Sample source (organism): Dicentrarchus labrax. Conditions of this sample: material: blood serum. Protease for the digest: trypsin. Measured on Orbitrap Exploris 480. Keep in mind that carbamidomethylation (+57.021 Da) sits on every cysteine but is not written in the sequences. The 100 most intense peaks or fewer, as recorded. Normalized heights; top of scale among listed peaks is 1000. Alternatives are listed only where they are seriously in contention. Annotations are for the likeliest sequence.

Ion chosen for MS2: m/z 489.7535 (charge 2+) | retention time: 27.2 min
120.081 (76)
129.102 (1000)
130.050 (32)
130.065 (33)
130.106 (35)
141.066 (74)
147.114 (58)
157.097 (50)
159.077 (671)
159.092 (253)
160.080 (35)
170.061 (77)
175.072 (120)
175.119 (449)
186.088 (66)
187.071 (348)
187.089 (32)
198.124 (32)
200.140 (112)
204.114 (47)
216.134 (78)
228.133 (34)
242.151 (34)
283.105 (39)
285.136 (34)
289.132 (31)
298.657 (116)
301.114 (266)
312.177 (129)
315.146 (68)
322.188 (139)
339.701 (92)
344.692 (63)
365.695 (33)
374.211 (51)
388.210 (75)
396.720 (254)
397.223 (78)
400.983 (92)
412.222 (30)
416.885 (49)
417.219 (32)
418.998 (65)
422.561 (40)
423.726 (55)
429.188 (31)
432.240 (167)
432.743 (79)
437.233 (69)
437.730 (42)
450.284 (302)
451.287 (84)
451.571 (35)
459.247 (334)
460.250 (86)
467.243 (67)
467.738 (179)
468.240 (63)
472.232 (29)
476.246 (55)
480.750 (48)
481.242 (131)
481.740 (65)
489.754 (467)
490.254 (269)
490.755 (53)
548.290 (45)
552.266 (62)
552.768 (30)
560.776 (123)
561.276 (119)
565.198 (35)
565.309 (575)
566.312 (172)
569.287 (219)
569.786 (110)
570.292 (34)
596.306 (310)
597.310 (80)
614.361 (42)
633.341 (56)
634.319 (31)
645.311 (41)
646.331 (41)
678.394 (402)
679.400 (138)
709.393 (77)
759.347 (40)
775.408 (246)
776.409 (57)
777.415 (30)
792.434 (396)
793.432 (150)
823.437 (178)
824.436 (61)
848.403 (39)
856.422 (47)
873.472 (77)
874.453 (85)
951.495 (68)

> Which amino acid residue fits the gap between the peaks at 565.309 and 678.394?
The gap equals 113.085 and corresponds to leucine or isoleucine (L/I), which has a residue mass of 113.084.

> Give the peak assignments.
120.08 = immonium F; 159.08 = a2; 160.08 = a2 iso1; 175.12 = y1; 186.09 = AN internal; 187.07 = b2; 200.14 = NL-28 internal; 228.13 = NL internal; 283.11 = b3-18; 301.11 = b3; 322.19 = y2; 339.70 = y5(2+); 388.21 = y6-17(2+); 396.72 = y6(2+); 397.22 = y6(2+) iso1; 423.73 = y7-17(2+); 432.24 = y7(2+); 432.74 = y7(2+) iso1; 450.28 = y3; 451.29 = y3 iso1; 480.75 = precursor-18(2+); 481.24 = precursor-17(2+); 481.74 = precursor-17(2+) iso1; 489.75 = precursor(2+); 490.25 = precursor(2+) iso1; 490.76 = precursor(2+) iso2; 565.31 = y4; 566.31 = y4 iso1; 678.39 = y5; 679.40 = y5 iso1; 775.41 = y6-17; 776.41 = y6-17 iso1; 777.42 = y6-17 iso2; 792.43 = y6; 793.43 = y6 iso1

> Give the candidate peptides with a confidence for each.
1) DANLDKFR: confident
Probable second peptide in the scan: DSKWQNIHFHR (3+), giving 312.18 = y2; 459.25 = y3; 596.31 = y4; 709.39 = y5; 759.35 = b6; 823.44 = y6; 951.50 = y7